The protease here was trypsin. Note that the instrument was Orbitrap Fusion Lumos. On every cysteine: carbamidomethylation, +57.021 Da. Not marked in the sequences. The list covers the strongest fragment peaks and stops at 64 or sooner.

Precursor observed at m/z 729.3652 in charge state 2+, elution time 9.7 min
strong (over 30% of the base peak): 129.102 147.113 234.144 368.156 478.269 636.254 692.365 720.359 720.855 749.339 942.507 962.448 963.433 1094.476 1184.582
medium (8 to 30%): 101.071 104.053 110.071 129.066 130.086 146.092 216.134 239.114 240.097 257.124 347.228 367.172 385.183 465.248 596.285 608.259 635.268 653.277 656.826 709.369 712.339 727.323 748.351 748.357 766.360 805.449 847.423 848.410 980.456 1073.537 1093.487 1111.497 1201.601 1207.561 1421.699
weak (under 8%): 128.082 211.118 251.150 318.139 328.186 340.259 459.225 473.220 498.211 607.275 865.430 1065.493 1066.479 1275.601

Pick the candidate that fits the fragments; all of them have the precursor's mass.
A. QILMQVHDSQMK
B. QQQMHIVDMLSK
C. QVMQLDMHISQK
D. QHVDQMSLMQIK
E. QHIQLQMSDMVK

B, i.e. QQQMHIVDMLSK.

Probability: 99%
Assigned peaks: 147.113 = y1, 234.144 = y2, 347.228 = y3, 478.269 = y4, 692.365 = y6, 805.449 = y7, 942.507 = y8, 1073.537 = y9, 1201.601 = y10, 257.124 = b2, 385.183 = b3, 653.277 = b5, 766.360 = b6, 865.430 = b7, 980.456 = b8, 1111.497 = b9, 129.102 = y1-H2O, 130.086 = y1-NH3, 216.134 = y2-H2O, 1184.582 = y10-NH3, 656.826 = y11-NH3^2, 239.114 = b2-H2O, 240.097 = b2-NH3, 367.172 = b3-H2O, 368.156 = b3-NH3, 498.211 = b4-H2O, 635.268 = b5-H2O, 636.254 = b5-NH3, 748.357 = b6-H2O, 749.339 = b6-NH3, 847.423 = b7-H2O, 848.410 = b7-NH3, 962.448 = b8-H2O, 963.433 = b8-NH3, 1093.487 = b9-H2O, 1094.476 = b9-NH3, 1207.561 = b10-NH3, 101.071 = a1, 720.359 = parent-H2O^2, 720.855 = parent-NH3^2, 251.150 = internal-HI, 328.186 = internal-IVD, 459.225 = internal-IVDM, 465.248 = internal-HIVD, 104.053 = imm(M), 110.071 = imm(H)